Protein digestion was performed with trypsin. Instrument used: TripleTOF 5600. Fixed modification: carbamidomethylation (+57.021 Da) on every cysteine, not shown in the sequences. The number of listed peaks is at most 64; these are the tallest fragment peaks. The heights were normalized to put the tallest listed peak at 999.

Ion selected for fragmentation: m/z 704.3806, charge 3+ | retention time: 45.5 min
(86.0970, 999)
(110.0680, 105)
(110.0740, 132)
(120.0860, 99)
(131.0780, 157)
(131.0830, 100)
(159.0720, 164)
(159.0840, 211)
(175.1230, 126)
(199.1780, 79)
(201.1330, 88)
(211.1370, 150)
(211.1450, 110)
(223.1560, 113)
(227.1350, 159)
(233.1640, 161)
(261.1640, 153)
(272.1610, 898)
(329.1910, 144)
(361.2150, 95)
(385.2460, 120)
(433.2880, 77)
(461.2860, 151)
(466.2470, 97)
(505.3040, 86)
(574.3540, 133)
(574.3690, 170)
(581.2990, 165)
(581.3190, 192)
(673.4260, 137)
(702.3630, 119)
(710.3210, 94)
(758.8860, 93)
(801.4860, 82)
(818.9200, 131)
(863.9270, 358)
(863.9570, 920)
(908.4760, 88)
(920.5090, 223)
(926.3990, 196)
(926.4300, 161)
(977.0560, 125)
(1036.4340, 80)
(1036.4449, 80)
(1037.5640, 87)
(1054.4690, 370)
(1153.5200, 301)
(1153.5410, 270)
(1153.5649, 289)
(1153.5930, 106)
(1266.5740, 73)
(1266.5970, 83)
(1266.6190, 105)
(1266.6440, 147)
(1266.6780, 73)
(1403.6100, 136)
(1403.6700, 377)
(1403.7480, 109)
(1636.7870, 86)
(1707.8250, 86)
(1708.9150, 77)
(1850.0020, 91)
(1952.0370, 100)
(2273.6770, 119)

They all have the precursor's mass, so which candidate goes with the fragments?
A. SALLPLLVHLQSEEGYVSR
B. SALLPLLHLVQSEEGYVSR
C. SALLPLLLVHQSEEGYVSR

B

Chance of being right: 0.99
Peaks accounted for:
y3: 361.2150
y5: 581.2990
y8: 926.4300
y9: 1054.4690
y10: 1153.5410
y11: 1266.6440
y12: 1403.6700
y12++: 702.3630
y13++: 758.8860
y15++: 863.9570
y16++: 920.5090
y17++: 977.0560
b3: 272.1610
b4: 385.2460
b17: 1850.0020
y15-H2O: 1708.9150
a2: 131.0830
int(LP): 211.1450
int(PLLH): 461.2860
int(PLLHL): 574.3690
immonium L/I: 86.0970
immonium H: 110.0740